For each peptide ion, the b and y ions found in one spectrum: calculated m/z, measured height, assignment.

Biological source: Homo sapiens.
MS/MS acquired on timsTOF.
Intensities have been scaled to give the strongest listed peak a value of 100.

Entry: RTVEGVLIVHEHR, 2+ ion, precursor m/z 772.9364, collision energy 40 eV
543.289,100 <b5>
677.348,66 <y5>
967.594,58 <b9>
312.178,50 <y2>
903.516,35 <y7>
578.279,32 <y4>

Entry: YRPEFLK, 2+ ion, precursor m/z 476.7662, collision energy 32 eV
546.267,100 <b4>
693.336,84 <b5>
789.462,60 <y6>
633.361,34 <y5>
417.224,33 <b3>
320.172,25 <b2>
806.420,25 <b6>
536.308,22 <y4>

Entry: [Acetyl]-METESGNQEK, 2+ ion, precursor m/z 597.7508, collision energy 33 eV
791.353,100 <y7>
892.401,87 <y8>
575.278,75 <y5>
303.101,73 <b2>
662.310,72 <y6>
404.214,64 <y3>
276.155,53 <y2>
518.257,44 <y4>

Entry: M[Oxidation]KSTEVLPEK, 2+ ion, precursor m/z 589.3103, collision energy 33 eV
373.208,100 <y3>
902.483,78 <y8>
805.412,66 <b7>
815.451,51 <y7>
692.328,48 <b6>
276.155,30 <y2>
902.465,28 <b8>
1031.508,23 <b9>
464.217,21 <b4>
1030.578,14 <y9>

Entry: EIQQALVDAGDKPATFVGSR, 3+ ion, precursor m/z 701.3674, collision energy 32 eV
766.907,100 <y15++>
802.426,92 <y16++>
660.831,54 <y13++>
481.775,53 <y9++>
570.288,50 <b5>
930.484,44 <y18++>
567.799,40 <y11++>
417.727,37 <y8++>
418.241,35 <y4>
539.288,34 <y10++>
603.317,33 <y12++>
710.365,33 <y14++>
866.455,30 <y17++>
1134.590,29 <y11>
962.542,27 <y9>
499.251,27 <b4>
782.441,27 <b7>
683.372,26 <b6>
319.172,25 <y3>
897.468,19 <b8>
565.309,17 <y5>
737.394,15 <y7>
1077.569,15 <y10>
834.447,14 <y8>
243.134,9 <b2>
968.505,4 <b9>